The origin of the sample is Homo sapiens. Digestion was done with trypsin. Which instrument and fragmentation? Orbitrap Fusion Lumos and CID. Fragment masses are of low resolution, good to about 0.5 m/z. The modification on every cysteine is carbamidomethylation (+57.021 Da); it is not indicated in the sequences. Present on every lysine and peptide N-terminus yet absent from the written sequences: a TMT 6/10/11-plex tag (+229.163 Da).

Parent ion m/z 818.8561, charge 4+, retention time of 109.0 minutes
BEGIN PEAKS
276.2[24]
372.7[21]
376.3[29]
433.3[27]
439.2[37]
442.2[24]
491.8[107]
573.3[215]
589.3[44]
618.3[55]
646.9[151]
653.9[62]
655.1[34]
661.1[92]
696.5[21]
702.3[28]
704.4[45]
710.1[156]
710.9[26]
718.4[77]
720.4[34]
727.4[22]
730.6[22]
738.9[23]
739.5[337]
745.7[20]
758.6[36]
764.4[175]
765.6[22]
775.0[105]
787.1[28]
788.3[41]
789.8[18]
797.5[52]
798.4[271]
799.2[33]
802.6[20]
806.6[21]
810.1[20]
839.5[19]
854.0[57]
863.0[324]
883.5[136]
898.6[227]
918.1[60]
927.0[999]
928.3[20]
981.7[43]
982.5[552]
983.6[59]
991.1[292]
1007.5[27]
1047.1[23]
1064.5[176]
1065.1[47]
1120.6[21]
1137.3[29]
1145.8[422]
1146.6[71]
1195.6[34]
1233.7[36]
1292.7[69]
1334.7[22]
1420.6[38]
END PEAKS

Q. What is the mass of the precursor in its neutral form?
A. 3271.395 Da, from (m/z − 1.00728) × 4.

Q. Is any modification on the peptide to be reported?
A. None to report.

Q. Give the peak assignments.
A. 376.3 = y1 +K, 653.9 = y8^2, 718.4 = y9^2 +E, 798.4 = y10^2 +C, 863.0 = y11^2 +E, 898.6 = y12^2 +A, 927.0 = y13^2 +G, 991.1 = y14^2 +Q, 661.1 = y14^3, 1064.5 = y15^2 +F, 764.4 = y16^3 +Y, 1195.6 = y17^2 +V, 720.4 = b4, 883.5 = b5 +Y, 982.5 = b6 +V, 491.8 = b6^2, 1145.8 = b7 +Y, 573.3 = b7^2, 1292.7 = b8 +F, 646.9 = b8^2, 1420.6 = b9 +Q, 739.5 = b10^2 +G, 775.0 = b11^2 +A, 839.5 = y5-H2O, 702.3 = b4-H2O, 983.6 = b6 isotope, 1146.6 = b7 isotope

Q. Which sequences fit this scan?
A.
1. ECNSYVYFQGAECEECCLACHK [99%]

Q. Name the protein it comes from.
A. Rho GTPase-activating protein 45 (ARHGAP45, Q92619), residues 716 to 737.

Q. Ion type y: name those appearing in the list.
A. y1, y8, y9, y10, y11, y12, y13, y14, y15, y16 and y17.

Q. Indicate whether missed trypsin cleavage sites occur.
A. Missed sites: 0.